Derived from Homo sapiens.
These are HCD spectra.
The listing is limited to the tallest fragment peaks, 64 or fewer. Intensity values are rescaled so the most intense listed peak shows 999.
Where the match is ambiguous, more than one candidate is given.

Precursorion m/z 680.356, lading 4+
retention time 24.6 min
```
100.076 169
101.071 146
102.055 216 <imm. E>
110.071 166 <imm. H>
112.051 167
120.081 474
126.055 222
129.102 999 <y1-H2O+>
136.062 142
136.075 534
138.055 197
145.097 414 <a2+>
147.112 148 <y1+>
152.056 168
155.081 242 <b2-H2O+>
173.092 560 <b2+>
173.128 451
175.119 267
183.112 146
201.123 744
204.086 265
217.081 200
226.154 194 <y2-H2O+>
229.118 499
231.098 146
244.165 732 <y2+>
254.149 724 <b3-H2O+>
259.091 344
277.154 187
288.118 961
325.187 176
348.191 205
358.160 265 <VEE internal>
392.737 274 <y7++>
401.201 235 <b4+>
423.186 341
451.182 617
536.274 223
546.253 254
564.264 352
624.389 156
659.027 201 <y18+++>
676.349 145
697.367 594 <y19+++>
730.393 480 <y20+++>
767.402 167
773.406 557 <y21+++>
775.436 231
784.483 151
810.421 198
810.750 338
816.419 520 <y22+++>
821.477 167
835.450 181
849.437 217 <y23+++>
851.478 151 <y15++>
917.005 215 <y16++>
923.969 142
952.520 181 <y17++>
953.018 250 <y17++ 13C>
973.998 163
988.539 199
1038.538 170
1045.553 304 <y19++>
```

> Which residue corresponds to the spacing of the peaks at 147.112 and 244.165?
Observed 97.053, residue mass 97.053, matched to proline (P).

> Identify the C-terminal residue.
Lysine, i.e. K.

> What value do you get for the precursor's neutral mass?
2717.395 Da, calculated as (m/z − 1.00728) × 4.

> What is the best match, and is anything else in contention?
ATVEEVDAAMNARPHKVDGRVVEPK
Certainty: almost certain
Alternatives: none

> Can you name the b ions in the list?
b2 and b4.

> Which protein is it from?
Heterogeneous nuclear ribonucleoprotein A1 (HNRNPA1, P09651), residues 63 to 87 (shared; other genes: 1).

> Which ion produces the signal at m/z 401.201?
m/z 401.201 is assigned as b4+, that is, the first 4 residues (ATVE), charge 1+.

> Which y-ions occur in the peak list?
y1, y2, y7, y15, y16, y17, y18, y19, y20, y21, y22 and y23.